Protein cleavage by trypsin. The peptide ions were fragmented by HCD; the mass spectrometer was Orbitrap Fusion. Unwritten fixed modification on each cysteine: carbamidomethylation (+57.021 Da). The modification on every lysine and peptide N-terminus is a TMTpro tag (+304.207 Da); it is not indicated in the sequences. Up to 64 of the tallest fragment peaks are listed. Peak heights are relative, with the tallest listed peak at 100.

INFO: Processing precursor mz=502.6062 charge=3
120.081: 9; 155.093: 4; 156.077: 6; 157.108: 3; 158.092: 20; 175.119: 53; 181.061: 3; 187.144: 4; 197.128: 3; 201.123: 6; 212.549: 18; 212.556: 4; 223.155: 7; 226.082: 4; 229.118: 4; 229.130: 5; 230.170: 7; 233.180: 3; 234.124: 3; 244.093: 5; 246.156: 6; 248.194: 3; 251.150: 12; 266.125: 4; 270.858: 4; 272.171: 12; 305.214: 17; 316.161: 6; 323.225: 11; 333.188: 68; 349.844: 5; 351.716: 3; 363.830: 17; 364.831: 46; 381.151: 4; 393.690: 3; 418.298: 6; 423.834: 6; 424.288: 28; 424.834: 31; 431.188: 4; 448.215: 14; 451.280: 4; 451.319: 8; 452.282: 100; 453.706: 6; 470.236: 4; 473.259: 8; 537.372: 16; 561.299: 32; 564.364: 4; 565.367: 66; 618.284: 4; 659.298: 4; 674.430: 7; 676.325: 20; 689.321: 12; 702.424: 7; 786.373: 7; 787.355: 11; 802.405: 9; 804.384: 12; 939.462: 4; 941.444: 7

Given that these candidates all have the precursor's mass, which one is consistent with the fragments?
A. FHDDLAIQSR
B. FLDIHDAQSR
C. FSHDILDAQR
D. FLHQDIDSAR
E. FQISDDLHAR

D

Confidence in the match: almost certain
Interpreted peaks:
120.081  imm(F)
157.108  y1-H2O
158.092  y1-NH3
175.119  y1
201.123  int. DI-CO
223.155  int. LH-CO
229.118  int. DI
229.130  y2-NH3
244.093  int. QD
246.156  y2
251.150  int. LH
266.125  int. HQ
305.214  tag ion
316.161  y3-NH3
333.188  y3
351.716  b3^2+
381.151  int. HQD
393.690  y7-H2O^2+
424.288  a1
431.188  y4-NH3
448.215  y4
452.282  b1
473.259  b5^2+
537.372  a2
561.299  y5
565.367  b2
659.298  y6-NH3
674.430  a3
676.325  y6
702.424  b3
786.373  y7-H2O
787.355  y7-NH3
804.384  y7
941.444  y8